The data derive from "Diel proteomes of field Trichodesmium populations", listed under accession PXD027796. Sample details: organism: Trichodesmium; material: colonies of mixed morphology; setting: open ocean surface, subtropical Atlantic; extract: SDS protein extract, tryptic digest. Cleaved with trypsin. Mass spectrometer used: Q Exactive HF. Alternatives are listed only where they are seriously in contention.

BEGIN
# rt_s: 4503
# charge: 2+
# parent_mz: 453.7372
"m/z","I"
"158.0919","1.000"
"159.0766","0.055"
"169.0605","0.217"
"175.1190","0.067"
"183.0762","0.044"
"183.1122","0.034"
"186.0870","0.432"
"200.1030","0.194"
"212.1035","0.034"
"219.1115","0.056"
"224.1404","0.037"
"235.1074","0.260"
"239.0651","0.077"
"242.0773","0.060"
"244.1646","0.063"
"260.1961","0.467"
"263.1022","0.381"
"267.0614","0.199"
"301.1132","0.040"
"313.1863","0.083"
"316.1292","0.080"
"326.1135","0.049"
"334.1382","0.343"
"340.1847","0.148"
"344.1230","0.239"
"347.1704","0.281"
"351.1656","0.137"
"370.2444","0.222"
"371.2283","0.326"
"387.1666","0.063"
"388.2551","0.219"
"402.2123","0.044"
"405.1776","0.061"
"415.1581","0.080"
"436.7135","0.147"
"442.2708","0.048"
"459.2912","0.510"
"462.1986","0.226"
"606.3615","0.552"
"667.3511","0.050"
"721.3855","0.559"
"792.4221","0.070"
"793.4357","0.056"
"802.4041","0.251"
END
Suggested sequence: NADFAQLK [very strong, 99%]
Calculated mass: 905.4607 Da
Backbone bonds with an ion: 6 of 7
Observed mass: 905.460 Da
Residues whose order the peaks leave open: L7-K8
Fragment annotation: a2 (158.0919) | b2-NH3 (169.0605) | b2 (186.0870) | internal AQ (200.1030) | internal FA (219.1115) | internal DF-CO (235.1074) | y2 (260.1961) | internal DF (263.1022) | b3 (301.1132) | internal AQL (313.1863) | internal ADF (334.1382) | internal FAQ (347.1704) | y3-H2O (370.2444) | y3-NH3 (371.2283) | y3 (388.2551) | internal ADFA (405.1776) | y4 (459.2912) | internal DFAQ (462.1986) | y5 (606.3615) | y6 (721.3855) | y7 (792.4221)